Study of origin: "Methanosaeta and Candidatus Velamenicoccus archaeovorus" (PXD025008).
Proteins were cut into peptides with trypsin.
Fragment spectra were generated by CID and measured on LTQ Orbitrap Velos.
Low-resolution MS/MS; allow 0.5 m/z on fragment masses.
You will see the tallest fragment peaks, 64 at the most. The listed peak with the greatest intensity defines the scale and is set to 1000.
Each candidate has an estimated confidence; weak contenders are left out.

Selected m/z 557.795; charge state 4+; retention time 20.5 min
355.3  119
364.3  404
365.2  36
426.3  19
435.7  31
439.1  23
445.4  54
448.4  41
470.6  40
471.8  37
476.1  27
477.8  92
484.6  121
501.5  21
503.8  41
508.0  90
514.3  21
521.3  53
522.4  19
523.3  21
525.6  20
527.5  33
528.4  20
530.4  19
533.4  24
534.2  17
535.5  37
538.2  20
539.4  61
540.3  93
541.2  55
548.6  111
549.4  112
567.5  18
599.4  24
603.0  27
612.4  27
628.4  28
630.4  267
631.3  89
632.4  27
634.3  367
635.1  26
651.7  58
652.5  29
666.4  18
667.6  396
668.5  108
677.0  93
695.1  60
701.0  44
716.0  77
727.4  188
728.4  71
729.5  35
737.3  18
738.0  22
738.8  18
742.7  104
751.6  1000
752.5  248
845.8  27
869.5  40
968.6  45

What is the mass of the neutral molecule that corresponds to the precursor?
Taking the proton mass 1.00728 off the m/z and then multiplying by 4 gives 2227.151 Da.

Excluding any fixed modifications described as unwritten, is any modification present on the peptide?
None.

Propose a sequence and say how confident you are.
AEKPLETQAHVEPAPPEKEK
Confidence: 99%
Also possible: none close

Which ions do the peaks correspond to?
533.4	y4
630.4	y5
727.4	y6
364.3	y6++
634.3	y17+++
677.0	y18+++
426.3	b4
539.4	b5
968.6	b9
667.6	b12++
716.0	b13++
477.8	b13+++
751.6	b14++
742.7	b14-H2O++
631.3	y5 isotope
728.4	y6 isotope

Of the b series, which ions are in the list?
b4, b5, b9, b12, b13 and b14.

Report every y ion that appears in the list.
y4, y5, y6, y17 and y18.